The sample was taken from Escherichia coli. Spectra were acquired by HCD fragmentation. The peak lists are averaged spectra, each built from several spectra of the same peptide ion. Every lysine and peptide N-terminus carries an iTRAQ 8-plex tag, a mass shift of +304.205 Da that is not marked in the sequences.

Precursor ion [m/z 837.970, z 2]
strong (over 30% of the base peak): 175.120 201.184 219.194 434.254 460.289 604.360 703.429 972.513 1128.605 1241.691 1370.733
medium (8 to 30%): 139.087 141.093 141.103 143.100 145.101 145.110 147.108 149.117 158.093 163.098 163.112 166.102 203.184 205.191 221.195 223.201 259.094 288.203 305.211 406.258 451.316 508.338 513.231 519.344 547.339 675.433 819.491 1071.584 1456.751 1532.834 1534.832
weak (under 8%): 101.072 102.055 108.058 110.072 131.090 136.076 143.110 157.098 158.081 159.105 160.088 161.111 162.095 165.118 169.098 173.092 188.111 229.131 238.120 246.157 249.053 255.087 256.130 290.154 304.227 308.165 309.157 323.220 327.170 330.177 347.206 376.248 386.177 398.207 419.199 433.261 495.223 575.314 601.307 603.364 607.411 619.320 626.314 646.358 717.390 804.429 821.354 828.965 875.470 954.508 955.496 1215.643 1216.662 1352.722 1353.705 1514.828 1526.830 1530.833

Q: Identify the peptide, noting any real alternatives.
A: ELGVPASAADITAR, 99%

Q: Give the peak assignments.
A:
434.254	b1+
972.513	y10+
604.360	b3+
460.289	y4+
703.429	b4+
175.120	y1+
1241.691	y13+
1128.605	y12+
675.433	a4+
547.339	b2+
305.211	cleaved tag
145.101	internal TA-CO
513.231	internal PASAAD
141.103	internal PA-CO
1071.584	y11+
406.258	a1+
519.344	a2+
158.093	y1-NH3+
169.098	internal PA
330.177	y3-NH3+
1215.643	b10+
347.206	y3+
955.496	y10-NH3+
828.965	precursor-H2O++
157.098	internal GV
246.157	y2+
575.314	y5+
717.390	y7+
256.130	internal PAS
875.470	y9+
804.429	y8+
954.508	y10-H2O+
1216.662	b10+ M+1
238.120	internal PAS-H2O
327.170	internal PASA
646.358	y6+
102.055	immonium E
229.131	y2-NH3+
398.207	internal PASAA
173.092	internal TA

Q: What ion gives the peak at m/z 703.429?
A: m/z 703.429 is due to b4+, that is, the first 4 residues (ELGV), charge 1+.

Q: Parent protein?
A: Uncharacterized protein YoaC (yoaC, P64490), residues 39 to 52.

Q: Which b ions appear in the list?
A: b1, b2, b3, b4 and b10.

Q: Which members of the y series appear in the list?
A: y1, y2, y3, y4, y5, y6, y7, y8, y9, y10, y11, y12 and y13.